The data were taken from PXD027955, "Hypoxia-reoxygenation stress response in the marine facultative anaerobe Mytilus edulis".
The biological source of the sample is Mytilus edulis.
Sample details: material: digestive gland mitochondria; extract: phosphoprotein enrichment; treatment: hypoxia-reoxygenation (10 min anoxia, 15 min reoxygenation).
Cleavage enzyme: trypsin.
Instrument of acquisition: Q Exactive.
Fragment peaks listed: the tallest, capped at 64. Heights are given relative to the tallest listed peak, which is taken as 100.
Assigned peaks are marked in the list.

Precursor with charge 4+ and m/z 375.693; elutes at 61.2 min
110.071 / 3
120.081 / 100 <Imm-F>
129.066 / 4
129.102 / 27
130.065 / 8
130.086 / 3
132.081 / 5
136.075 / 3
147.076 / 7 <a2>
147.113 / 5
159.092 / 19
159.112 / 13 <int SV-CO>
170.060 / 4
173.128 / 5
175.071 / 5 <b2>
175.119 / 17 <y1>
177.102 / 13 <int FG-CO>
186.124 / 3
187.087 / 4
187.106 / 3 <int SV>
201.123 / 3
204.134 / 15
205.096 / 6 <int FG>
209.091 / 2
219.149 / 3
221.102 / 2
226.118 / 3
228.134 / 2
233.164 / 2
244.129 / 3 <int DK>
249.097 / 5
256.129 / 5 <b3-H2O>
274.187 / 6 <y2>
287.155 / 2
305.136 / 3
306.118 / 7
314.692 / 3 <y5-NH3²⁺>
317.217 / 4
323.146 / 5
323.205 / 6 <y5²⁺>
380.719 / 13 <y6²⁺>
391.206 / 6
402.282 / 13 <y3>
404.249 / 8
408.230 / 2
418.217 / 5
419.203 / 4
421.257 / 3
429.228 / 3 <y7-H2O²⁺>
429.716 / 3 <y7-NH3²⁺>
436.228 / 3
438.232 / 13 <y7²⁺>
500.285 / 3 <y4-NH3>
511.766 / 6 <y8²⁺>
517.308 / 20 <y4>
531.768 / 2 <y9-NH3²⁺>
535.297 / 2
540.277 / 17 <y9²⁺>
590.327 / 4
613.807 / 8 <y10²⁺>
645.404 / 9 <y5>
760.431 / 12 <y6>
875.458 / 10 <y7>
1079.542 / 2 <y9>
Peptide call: SSVFGFDDKDKVR [0.99]
Theoretical neutral mass: 1498.7416 Da | Backbone bonds with an ion: 11 of 12 | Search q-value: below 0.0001 | Organism: Mytilus edulis | Measured neutral mass: 1498.743 Da